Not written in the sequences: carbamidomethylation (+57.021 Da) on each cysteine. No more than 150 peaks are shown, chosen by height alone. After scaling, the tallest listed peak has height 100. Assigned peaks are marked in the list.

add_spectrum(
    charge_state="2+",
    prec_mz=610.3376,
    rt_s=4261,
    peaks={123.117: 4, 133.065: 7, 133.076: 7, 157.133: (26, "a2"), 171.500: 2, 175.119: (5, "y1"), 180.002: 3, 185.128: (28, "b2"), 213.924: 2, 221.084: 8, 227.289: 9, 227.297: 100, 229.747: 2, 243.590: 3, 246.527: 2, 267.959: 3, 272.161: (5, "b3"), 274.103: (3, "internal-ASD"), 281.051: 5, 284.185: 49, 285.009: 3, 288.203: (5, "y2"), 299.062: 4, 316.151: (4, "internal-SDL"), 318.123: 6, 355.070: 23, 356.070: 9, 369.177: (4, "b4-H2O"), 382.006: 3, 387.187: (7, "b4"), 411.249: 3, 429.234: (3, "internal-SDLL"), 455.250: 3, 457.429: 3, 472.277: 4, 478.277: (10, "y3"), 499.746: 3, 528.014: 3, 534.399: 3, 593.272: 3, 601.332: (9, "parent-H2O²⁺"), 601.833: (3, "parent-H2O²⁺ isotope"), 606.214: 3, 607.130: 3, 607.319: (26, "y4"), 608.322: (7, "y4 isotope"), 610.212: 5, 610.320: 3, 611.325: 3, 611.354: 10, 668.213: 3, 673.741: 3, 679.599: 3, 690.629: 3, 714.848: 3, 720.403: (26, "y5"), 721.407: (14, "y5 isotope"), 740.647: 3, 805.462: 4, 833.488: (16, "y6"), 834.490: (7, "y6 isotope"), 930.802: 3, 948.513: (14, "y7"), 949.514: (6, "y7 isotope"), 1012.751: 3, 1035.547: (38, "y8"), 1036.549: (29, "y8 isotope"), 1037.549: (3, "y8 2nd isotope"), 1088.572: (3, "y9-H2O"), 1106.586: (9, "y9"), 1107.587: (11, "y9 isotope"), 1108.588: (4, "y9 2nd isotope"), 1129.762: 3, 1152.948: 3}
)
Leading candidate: LASDLLEW[Trp->Kynurenin]IR (0.90)
Elemental formula: C55H90N14O17
Calculated mass: 1218.6608 Da
Intensity explained: 49%
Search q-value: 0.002
Neutral mass: 1218.661 Da
Order taken from the database: none

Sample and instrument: The sample material stems from Homo sapiens. Protein digestion was performed with trypsin. Instrument and fragmentation method: Orbitrap Exploris 480, HCD.